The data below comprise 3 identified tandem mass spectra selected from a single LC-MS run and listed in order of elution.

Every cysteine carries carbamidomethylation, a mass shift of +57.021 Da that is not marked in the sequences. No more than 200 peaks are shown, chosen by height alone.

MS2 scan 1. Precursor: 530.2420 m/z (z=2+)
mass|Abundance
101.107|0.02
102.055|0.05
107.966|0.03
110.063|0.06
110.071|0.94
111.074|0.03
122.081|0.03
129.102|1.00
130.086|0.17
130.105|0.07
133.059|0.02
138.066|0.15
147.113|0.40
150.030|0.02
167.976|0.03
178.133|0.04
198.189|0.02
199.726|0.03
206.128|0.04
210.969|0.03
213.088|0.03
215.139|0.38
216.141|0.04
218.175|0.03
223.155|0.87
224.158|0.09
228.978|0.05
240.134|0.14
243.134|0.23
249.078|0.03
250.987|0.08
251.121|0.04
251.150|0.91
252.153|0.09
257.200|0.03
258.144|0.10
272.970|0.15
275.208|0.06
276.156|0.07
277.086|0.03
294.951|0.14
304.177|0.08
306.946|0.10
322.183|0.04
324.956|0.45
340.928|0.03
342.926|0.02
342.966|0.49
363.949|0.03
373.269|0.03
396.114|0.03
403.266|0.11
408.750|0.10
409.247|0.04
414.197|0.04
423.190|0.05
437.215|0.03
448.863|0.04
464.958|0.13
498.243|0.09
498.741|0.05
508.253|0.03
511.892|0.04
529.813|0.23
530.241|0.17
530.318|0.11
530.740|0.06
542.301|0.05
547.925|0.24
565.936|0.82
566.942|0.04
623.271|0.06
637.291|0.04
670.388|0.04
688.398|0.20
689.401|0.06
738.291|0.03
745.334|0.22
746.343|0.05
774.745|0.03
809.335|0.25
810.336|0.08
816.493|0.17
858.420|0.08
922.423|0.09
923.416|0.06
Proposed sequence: HLADAEM[Oxidation]EK
Confidence in the match: confident, 99%
PTMs: oxidation on M7
Bond coverage: 8 of 8
Neutral mass: 1058.469 Da
Order taken from the database: none
Assignments: immonium K at 101.107; immonium E at 102.055; immonium H at 110.071; immonium H isotope at 111.074; y1-18 at 129.102; y1-17 at 130.086; y1-18 isotope at 130.105; y1 at 147.113; a2 at 223.155; a2 isotope at 224.158; b2 at 251.150; b2 isotope at 252.153; y2-18 at 258.144; y2 at 276.156; b3-18 at 304.177; b3 at 322.183; y3 at 423.190; b4 at 437.215; precursor-64^2+ at 498.243; precursor-64^2+ isotope at 498.741; b5 at 508.253; precursor^2+ at 530.241; precursor^2+ isotope at 530.740; y5 at 623.271; b6 at 637.291; y6 at 738.291; y7-64 at 745.334; y7-64 isotope at 746.343; y7 at 809.335; y7 isotope at 810.336; y8-64 at 858.420; y8 at 922.423

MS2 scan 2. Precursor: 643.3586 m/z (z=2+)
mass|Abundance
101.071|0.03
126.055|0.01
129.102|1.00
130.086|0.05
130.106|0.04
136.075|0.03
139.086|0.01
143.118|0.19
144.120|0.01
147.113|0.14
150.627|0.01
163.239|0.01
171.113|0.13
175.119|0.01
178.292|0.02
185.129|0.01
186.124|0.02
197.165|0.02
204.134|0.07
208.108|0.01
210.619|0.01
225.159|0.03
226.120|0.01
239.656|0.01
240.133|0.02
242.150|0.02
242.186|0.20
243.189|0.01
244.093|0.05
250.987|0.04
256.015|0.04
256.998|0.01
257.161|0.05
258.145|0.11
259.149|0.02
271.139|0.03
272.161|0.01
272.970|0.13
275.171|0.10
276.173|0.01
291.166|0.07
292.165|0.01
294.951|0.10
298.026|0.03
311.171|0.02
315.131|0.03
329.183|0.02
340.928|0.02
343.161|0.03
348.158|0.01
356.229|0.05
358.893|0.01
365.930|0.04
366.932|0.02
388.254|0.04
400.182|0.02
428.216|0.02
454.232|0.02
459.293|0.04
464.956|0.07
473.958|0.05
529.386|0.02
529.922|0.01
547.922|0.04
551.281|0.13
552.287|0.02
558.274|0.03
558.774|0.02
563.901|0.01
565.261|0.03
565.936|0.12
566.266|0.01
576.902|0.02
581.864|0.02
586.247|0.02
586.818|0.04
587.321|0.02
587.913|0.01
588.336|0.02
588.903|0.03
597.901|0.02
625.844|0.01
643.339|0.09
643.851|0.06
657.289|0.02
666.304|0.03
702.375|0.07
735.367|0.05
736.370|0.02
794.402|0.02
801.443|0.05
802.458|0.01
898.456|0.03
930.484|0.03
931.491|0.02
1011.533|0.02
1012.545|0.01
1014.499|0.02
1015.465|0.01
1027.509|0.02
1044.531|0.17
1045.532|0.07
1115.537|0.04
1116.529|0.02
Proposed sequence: LKNEVNEAIQK
Confidence in the match: confident, 99%
PTMs: none
Bond coverage: 10 of 10
Neutral mass: 1284.703 Da
Order taken from the database: none
Assignments: immonium Q at 101.071; y1-18 at 129.102; y1-17 at 130.086; y1-18 isotope at 130.106; y1 at 147.113; b2-17 at 225.159; b2 at 242.186; b2 isotope at 243.189; y2-18 at 257.161; y2-17 at 258.145; y2-17 isotope at 259.149; y2 at 275.171; y2 isotope at 276.173; int NEA at 315.131; int NEV at 343.161; b3 at 356.229; y3 at 388.254; int NEAI at 428.216; y4 at 459.293; y10^2+ at 586.818; y10^2+ isotope at 587.321; y5 at 588.336; y6 at 702.375; y7 at 801.443; b8 at 898.456; y8 at 930.484; y8 isotope at 931.491; b9 at 1011.533; b9 isotope at 1012.545; y9-17 at 1027.509; y9 at 1044.531; y9 isotope at 1045.532

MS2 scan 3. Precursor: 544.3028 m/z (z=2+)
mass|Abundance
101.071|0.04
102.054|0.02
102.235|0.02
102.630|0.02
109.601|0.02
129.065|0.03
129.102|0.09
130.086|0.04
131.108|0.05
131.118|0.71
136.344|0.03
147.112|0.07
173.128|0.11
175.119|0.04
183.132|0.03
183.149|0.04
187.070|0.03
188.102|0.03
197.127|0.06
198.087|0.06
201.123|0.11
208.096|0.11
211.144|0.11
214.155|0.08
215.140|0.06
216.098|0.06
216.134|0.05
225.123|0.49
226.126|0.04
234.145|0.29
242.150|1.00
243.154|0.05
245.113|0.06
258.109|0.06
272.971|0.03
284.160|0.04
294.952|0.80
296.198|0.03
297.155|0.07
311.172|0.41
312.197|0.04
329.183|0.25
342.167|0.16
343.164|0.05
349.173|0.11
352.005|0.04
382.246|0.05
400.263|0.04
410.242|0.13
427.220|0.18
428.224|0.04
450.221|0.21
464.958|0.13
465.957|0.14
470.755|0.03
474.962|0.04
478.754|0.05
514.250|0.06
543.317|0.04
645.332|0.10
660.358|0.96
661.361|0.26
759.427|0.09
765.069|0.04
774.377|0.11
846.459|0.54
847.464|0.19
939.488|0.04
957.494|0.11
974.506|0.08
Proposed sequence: IQSVPITDSK
Confidence in the match: confident, 99%
PTMs: none
Bond coverage: 7 of 9
Neutral mass: 1086.591 Da
Order taken from the database: I1-Q2, P5-I6
Assignments: immonium Q at 101.071; y1-18 at 129.102; y1-17 at 130.086; y1 at 147.112; int PI-28 at 183.149; int QS-28 at 188.102; int VP at 197.127; int QS-18 at 198.087; int PI at 211.144; a2 at 214.155; int IT at 215.140; int QS at 216.098; y2-18 at 216.134; b2-17 at 225.123; b2-17 isotope at 226.126; y2 at 234.145; b2 at 242.150; b2 isotope at 243.154; int SVP at 284.160; b3-18 at 311.172; b3 at 329.183; y3 at 349.173; b4-18 at 410.242; int PITD at 427.220; int PITD isotope at 428.224; y4 at 450.221; y9-18^2+ at 478.754; int PITDS at 514.250; y6 at 660.358; y6 isotope at 661.361; y7 at 759.427; y8 at 846.459; y8 isotope at 847.464; y9-17 at 957.494

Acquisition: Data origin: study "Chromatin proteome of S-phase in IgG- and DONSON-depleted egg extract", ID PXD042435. The analysed material came from Xenopus laevis. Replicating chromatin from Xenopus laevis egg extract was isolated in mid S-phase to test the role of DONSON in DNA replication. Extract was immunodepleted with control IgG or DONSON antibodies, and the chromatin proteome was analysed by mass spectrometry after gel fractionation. Experimental condition: material: egg extract replicating chromatin; fraction: band 02. Digestion was done with trypsin. Recorded on Orbitrap Fusion Lumos.